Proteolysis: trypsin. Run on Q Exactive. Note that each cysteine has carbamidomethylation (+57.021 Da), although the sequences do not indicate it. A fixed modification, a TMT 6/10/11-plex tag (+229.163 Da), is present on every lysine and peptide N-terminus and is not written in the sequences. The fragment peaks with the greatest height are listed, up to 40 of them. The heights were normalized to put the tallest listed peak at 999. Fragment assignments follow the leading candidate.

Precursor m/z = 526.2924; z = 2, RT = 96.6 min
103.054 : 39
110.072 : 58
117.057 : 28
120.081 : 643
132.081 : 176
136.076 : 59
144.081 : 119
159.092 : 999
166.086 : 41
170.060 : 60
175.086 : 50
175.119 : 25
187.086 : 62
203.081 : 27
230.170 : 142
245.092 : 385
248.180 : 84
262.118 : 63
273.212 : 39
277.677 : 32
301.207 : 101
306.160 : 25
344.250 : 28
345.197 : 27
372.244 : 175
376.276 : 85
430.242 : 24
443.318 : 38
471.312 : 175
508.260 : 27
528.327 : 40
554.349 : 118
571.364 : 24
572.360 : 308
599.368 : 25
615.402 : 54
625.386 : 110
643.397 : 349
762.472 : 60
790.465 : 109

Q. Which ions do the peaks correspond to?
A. 262.118 y2 +WG, 301.207 b1 +A, 372.244 b2 +A, 471.312 b3 +V, 572.360 b4 +T, 643.397 b5 +A, 790.465 b6 +F, 554.349 b4-H2O, 625.386 b5-H2O, 273.212 a1, 344.250 a2, 443.318 a3, 615.402 a5, 762.472 a6, 120.081 imm(F), 159.092 imm(W), 230.170 cleaved tag

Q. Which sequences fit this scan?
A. AAVTAFWG, probability 0.99

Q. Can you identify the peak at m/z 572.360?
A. m/z: 572.360 | Ion: b4 | Description: the first 4 residues (AAVT), charge 1+

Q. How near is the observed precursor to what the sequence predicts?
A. Error in ppm: +0.1 (calculated m/z 526.2923).

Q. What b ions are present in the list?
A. b1, b2, b3, b4, b5 and b6.

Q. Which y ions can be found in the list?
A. y2.